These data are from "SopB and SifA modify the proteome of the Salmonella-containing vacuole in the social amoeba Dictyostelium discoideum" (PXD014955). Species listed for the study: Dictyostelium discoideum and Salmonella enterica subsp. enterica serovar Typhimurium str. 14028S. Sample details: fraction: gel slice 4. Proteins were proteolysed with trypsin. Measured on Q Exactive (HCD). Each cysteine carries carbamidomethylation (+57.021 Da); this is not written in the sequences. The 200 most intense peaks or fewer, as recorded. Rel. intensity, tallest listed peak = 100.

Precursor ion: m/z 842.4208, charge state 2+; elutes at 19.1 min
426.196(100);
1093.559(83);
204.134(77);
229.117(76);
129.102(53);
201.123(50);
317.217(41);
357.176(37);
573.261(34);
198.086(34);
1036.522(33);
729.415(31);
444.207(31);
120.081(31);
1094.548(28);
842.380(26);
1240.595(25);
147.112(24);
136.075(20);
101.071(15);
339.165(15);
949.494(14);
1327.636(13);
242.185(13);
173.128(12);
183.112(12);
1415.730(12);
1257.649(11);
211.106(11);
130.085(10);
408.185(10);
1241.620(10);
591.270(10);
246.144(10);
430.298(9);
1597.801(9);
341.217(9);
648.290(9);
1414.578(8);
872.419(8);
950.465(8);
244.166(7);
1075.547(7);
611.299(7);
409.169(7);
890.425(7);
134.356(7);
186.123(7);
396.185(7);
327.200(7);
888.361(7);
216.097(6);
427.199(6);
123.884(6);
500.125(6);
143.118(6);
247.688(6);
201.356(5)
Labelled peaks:
  101.071 imm(Q)
  120.081 imm(F)
  129.102 y1-H2O
  130.085 y1-NH3
  136.075 imm(Y)
  147.112 y1
  186.123 y2-H2O
  198.086 internal-QS-H2O
  201.123 a2
  204.134 y2
  211.106 b2-H2O
  216.097 internal-QS
  229.117 b2
  317.217 y3
  339.165 b3-H2O
  357.176 b3
  426.196 b4-H2O
  427.199 b4-H2O M+1
  430.298 y4
  444.207 b4
  573.261 b5-H2O
  591.270 b5
  648.290 b6
  729.415 y8
  949.494 y10
  1036.522 y11
  1075.547 y12-H2O
  1093.559 y12
  1327.636 y14
Ranked matches:
#1 [Formyl]-SIQSFGSGYGGNALLGK (75%)
#2 S[Formyl]IQSFGSGYGGNALLGK (10%)
Positional isomers that this scan does not fully resolve.
Protein match: Phosphoenolpyruvate carboxykinase [GTP], mitochondrial (pck2, Q869Z4)
Residues: 249-265
Species: Dictyostelium discoideum
Observed mass: 1682.827 Da